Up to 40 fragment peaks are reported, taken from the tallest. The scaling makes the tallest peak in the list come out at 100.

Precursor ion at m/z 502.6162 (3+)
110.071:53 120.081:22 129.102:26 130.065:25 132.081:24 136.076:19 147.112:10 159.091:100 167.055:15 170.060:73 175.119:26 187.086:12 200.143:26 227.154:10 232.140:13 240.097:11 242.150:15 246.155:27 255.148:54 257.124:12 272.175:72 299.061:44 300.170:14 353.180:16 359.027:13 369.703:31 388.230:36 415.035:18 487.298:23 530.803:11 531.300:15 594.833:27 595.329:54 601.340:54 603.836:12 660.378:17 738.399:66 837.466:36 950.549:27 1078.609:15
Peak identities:
- 175.12: y1 +R
- 232.14: y2 +G
- 388.23: y4 +GV
- 487.30: y5 +V
- 601.34: y6 +N
- 738.40: y7 +H
- 369.70: y7^2+
- 837.47: y8 +V
- 950.55: y9 +L
- 1078.61: y10 +Q
- 603.84: y11^2+ +Q
- 660.38: y12^2+ +L
- 300.17: b2 +WL
- 531.30: y10-17^2+
- 595.33: y11-17^2+
- 272.18: a2
- 242.15: internal LQ
- 257.12: internal QQ
- 110.07: H immonium
- 159.09: W immonium
Candidate: WLQQLVHNVGVGR (99%)
PTMs: none
Formula: C68H108N22O17
Theoretical neutral mass: 1504.8263 Da
Precursor mass error: +0.3 ppm
Backbone bonds with an ion: 11 of 12

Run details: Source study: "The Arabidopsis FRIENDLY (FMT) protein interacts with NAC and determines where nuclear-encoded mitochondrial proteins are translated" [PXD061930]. The biological material was derived from Arabidopsis thaliana. The sample: material: seedlings; time: 8 days growth, 6 h biotin labelling; medium: liquid medium; extract: streptavidin-purified biotinylated proteins, on-bead trypsin digest. The digest was prepared with trypsin. For these measurements the instrument was Q Exactive Plus.